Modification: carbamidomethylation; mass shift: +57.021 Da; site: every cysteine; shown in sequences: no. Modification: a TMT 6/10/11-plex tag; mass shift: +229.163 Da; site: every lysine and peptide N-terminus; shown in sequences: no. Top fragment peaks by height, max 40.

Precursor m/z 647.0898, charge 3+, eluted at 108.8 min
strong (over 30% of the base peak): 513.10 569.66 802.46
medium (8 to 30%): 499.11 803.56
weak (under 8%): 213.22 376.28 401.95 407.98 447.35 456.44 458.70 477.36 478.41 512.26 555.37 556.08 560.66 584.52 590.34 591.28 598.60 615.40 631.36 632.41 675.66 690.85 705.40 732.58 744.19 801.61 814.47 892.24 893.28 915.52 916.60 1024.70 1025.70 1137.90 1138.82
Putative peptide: KLNPLIPDITK
Estimated confidence: 99%
Chemical formula: C82[13C]12H162N17[15N]3O22 | Precursor error: -0.5 ppm | From protein: Narbonolide/10-deoxymethynolide synthase PikA1 (PAPYR_8948, A0ABQ8U9J5) | Taxon: Paratrimastix pyriformis
Fragment assignments:
376.28: y1
401.95: y5^2
407.98: b3^2
456.44: b4^2
477.36: y2
478.41: y2 M+1
513.10: b5^2
569.66: b6^2
590.34: y3
591.28: y3 M+1
675.66: b8^2
705.40: y4
802.46: y5
803.56: y5 M+1
915.52: y6
1024.70: b5
1137.90: b6
1138.82: b6 M+1

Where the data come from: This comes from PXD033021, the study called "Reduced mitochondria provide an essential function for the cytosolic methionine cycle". Sample species: Paratrimastix pyriformis. Sample conditions: material: cells; tmt channels: differential centrifugation subcellular fractions (LOPIT). The proteins had been digested by trypsin. Spectra were acquired by CID fragmentation; the instrument was Orbitrap Fusion. The fragment scans are low resolution (about ±0.5 m/z).